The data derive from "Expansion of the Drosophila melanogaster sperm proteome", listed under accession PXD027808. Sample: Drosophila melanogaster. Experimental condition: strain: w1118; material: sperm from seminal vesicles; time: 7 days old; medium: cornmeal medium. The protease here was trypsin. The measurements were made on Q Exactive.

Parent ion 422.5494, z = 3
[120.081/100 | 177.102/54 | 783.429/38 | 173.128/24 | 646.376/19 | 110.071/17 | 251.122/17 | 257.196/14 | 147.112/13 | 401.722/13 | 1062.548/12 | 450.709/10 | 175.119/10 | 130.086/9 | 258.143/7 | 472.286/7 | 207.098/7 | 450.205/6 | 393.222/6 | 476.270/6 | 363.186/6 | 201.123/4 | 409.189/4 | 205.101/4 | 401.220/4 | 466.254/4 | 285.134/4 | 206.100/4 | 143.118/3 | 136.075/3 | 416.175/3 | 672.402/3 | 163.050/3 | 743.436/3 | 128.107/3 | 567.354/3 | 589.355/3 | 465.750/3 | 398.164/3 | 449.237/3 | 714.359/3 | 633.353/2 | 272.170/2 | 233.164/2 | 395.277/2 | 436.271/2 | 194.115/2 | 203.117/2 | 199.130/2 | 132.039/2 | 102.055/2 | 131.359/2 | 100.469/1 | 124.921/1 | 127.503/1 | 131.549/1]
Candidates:
- GFMFHGIISEK (firm)
Calculated mass: 1264.6274 Da | Precursor error: -0.8 ppm | Intensity explained: 64% | Measured neutral mass: 1264.626 Da
Ions assigned: 147.11 -> y1 | 363.19 -> y3 | 476.27 -> y4 | 589.36 -> y5 | 646.38 -> y6 | 783.43 -> y7 | 465.75 -> y8^2 | 130.09 -> y1-NH3 | 258.14 -> y2-H2O | 177.10 -> a2 | 173.13 -> internal IS-CO | 201.12 -> internal IS | 285.13 -> internal FH | 416.18 -> internal MFH | 102.06 -> imm. E | 110.07 -> imm. H | 120.08 -> imm. F